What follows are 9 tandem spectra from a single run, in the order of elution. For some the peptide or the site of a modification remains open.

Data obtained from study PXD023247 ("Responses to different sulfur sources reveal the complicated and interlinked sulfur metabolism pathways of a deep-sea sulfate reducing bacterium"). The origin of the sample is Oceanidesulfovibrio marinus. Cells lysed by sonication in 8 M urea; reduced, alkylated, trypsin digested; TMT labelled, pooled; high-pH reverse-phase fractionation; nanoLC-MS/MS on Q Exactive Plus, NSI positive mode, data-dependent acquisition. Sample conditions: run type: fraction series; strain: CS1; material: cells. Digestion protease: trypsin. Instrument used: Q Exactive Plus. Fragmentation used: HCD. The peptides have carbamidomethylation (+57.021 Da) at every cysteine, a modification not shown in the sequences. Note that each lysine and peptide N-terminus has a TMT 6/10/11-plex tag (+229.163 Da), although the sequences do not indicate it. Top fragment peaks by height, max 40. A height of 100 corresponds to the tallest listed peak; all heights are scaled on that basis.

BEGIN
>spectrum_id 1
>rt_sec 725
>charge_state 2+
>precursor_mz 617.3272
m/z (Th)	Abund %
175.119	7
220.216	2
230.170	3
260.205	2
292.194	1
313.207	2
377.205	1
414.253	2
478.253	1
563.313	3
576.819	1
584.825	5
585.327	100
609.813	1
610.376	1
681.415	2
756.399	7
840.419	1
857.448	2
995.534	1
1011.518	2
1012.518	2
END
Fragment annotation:
y1 +R	175.119
y7	756.399
y8 +T	857.448
b1 +M(ox)	377.205
b2 +T	478.253
y8-17	840.419
b2-64	414.253
b4-64	610.376
b5-64	681.415
b8-64	995.534
p-64^2	585.327
intact tag	230.170
Interpretation: M(ox)TPVAANER
ID confidence: 90%
Modifications: oxidation on M1
Calculated mass: 1232.6386 Da
Mass error: +1.0 ppm
Protein: 2-oxoglutarate oxidoreductase (DQK91_04190, A0A6P1ZN89)
Species: Oceanidesulfovibrio marinus
Stretches of unproven order: P3-E8

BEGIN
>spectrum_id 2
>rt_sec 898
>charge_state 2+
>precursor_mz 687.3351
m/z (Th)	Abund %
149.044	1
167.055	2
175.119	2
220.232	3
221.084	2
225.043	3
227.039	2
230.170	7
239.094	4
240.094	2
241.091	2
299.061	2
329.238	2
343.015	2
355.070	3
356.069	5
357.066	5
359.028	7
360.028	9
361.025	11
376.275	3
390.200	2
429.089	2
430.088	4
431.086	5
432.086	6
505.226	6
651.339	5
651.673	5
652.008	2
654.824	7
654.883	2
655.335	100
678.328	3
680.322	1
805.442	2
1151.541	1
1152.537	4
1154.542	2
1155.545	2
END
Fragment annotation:
y1 +K	376.275
b1 +C	390.200
b2 +D	505.226
y6-64	805.442
p-64^2	655.335
p-18^2	678.328
intact tag	230.170
Interpretation: CDGM(ox)ASMK
ID confidence: 50%
Close rivals: CDGMASM(ox)K (35%)
Protein: sulfate adenylyltransferase (sat, A0A6P1ZKR7)
Species: Oceanidesulfovibrio marinus

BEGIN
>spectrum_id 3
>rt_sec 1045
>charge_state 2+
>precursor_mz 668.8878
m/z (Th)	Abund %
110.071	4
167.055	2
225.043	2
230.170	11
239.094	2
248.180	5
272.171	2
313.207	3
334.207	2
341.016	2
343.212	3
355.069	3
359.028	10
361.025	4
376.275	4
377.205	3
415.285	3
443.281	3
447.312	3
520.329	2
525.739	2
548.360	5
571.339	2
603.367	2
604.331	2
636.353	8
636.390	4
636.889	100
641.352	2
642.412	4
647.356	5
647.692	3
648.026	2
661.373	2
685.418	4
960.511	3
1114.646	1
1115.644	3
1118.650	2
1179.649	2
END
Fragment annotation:
y1 +K	376.275
y3 +GS	520.329
b3 +GGV	443.281
b5 +GA	571.339
y4-64	603.367
a3	415.285
p-64^2	636.889
intact tag	230.170
Interpretation: GGVGAVM(ox)GSK
ID confidence: 90%
Modifications: oxidation on M7
Calculated mass: 1335.7586 Da
Mass error: +1.8 ppm
Protein: Aldehyde ferredoxin oxidoreductase (DQK91_14670, A0A6P1ZDK1)
Species: Oceanidesulfovibrio marinus
Stretches of unproven order: G1-V3, G4-A5, V6-M7, G8-S9

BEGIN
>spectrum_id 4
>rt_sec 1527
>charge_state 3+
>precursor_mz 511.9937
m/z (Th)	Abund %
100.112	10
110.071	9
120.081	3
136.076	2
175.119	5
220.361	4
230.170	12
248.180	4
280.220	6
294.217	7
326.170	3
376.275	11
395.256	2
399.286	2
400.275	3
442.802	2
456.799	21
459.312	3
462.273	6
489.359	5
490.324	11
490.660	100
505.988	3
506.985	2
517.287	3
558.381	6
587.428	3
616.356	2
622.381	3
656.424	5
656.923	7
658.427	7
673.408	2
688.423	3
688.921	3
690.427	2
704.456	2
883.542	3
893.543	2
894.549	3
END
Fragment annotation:
y1 +K	376.275
y3 +VM(ox)	622.381
b1 +K	587.428
b1^2	294.217
b3^2 +PL	399.286
b4^2 +D	456.799
y2-64	459.312
y3-64	558.381
y4-64	673.408
y6-64	883.542
p-64^3	490.660
p-18^3	505.988
intact tag	230.170
Interpretation: KPLDVM(ox)K
ID confidence: 98%
Modifications: oxidation on M6
Calculated mass: 1532.9569 Da
Mass error: +1.6 ppm
Protein: CoB--CoM heterodisulfide reductase iron-sulfur subunit A family protein (DQK91_00235, A0A6P1ZKR0)
Species: Oceanidesulfovibrio marinus
Stretches of unproven order: P2-L3, V5-M6

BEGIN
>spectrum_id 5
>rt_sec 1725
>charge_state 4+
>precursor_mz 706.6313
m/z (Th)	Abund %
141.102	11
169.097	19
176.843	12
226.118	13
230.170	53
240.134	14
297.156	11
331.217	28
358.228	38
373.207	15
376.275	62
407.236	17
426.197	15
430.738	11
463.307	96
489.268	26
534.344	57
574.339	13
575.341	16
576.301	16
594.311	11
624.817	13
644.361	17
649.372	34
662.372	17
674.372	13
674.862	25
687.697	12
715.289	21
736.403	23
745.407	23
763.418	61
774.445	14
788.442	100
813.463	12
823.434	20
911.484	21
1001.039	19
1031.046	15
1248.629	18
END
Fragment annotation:
y1 +K	376.275
y2 +S	463.307
y3 +A	534.344
y4 +D	649.372
y5 +S	736.403
y6 +S	823.434
y11	1248.629
y11^2	624.817
y14^2 +SEK	911.484
y17^2 +PAA	1031.046
y17^3	687.697
b1 +T	331.217
b3 +PF	575.341
b4 +S	662.372
b5 +T	763.418
b11^2	788.442
b16^2	1001.039
b4-18	644.361
b5-18	745.407
int PA-28	141.102
int PA	169.097
int PGA	226.118
int PAA	240.134
int PGAA	297.156
int PGAAE	426.197
int SEK	574.339
int PAASEK	813.463
intact tag	230.170
Interpretation: TPFSTPAASEKPGAAESSDASK
ID confidence: 99%
Modifications: only the fixed ones
Calculated mass: 2822.4907 Da
Mass error: +1.9 ppm
Protein: Uncharacterized protein (E8L03_00325, A0ABX6NA38)
Species: Oceanidesulfovibrio marinus
Stretches of unproven order: P2-F3, P6-A8, S9-K11, P12-E16

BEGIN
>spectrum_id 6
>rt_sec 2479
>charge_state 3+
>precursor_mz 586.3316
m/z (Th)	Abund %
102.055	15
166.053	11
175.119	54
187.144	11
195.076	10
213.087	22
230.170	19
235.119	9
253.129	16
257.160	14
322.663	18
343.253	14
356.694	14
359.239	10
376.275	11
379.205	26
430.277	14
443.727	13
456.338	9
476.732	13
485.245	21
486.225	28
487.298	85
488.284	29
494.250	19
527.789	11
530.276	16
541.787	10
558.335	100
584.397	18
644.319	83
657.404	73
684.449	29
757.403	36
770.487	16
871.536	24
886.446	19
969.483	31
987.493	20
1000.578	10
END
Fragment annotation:
y1 +R	175.119
y4 +GVV	430.277
y5 +G	487.298
y6 +A	558.335
y7 +V	657.404
y8 +L	770.487
y9 +T	871.536
y10 +E	1000.578
b3 +GNE	530.276
b4 +N	644.319
b5 +I	757.403
b6 +E	886.446
b7 +T	987.493
y2-17	257.160
b7-18	969.483
E immonium	102.055
intact tag	230.170
Interpretation: GNENIETLVAGGVVR
ID confidence: 99%
Modifications: only the fixed ones
Calculated mass: 1755.9682 Da
Mass error: +2.7 ppm
Protein: DeoR family transcriptional regulator (DQK91_16800, A0A6P1ZE29)
Species: Oceanidesulfovibrio marinus
Stretches of unproven order: G1-E3, G12-V14

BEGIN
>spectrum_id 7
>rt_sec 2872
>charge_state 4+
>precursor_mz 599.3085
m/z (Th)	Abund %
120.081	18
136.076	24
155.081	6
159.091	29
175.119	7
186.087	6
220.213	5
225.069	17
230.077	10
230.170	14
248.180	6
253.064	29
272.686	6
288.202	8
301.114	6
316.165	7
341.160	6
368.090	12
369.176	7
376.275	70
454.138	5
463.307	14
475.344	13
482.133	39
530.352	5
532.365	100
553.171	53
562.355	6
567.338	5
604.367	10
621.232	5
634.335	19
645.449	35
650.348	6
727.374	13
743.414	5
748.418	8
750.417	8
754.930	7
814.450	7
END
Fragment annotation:
y1 +K	376.275
y2 +S	463.307
b4	748.418
F immonium	120.081
Y immonium	136.076
intact tag	230.170
Interpretation: VYQQYIDGEFCDALSK
ID confidence: 60%

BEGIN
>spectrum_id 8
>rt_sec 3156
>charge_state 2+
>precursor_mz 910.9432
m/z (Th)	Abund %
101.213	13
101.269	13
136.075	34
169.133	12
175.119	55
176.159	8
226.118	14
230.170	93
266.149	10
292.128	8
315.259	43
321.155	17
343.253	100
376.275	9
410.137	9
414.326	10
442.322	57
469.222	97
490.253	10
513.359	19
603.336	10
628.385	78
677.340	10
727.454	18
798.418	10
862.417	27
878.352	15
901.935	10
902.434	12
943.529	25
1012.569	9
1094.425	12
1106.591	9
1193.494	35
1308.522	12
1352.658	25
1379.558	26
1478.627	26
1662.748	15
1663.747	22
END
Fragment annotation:
y1 +R	175.119
y3 +MY	469.222
y6 +YMD	878.352
y8 +SE	1094.425
y9 +V	1193.494
y10 +D	1308.522
y11 +A	1379.558
y12 +V	1478.627
b1 +L	343.253
b2 +V	442.322
b3 +A	513.359
b4 +D	628.385
b5 +V	727.454
b7 +SE	943.529
b8 +Y	1106.591
b10 +MD	1352.658
y2-17	321.155
a1	315.259
a2	414.326
p-18^2	901.935
p-17^2	902.434
int YMD	410.137
Y immonium	136.075
intact tag	230.170
Interpretation: LVADVSEYMDMYR
ID confidence: 99%
Modifications: only the fixed ones
Calculated mass: 1819.8687 Da
Mass error: +1.7 ppm
Stretches of unproven order: S6-E7, M9-D10, M11-Y12

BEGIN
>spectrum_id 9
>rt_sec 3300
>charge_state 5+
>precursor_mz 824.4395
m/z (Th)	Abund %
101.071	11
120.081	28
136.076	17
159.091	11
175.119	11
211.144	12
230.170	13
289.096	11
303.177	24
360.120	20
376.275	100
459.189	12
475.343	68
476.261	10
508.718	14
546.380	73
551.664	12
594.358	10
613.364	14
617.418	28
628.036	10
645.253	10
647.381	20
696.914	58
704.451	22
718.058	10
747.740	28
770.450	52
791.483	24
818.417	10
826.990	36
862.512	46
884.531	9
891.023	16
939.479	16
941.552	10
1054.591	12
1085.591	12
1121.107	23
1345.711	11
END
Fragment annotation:
y1 +K	376.275
y2 +V	475.343
y3 +A	546.380
y4 +A	617.418
y5 +S	704.451
y6 +S	791.483
y7 +A	862.512
y17^2	939.479
b10^2	647.381
b11^2 +V	696.914
b12^2 +F	770.450
b13^2 +L	826.990
b15^2 +AG	891.023
b16^2 +T	941.552
b18^2 +CQ	1085.591
b19^2 +A	1121.107
y12-17	1345.711
int LP	211.144
int CQ	289.096
int PM(ox)D	360.120
int PM(ox)DV	459.189
int PM(ox)DVGE	645.253
Q immonium	101.071
F immonium	120.081
intact tag	230.170
Interpretation: LRPVELPMAGVFLAGTCQAPM(ox)DVGEVSNAASSAAVK
ID confidence: 90%
Modifications: oxidation on M21
Calculated mass: 4117.1416 Da
Mass error: +4.7 ppm
Stretches of unproven order: L1-G10, A14-G15, C17-Q18, P20-A29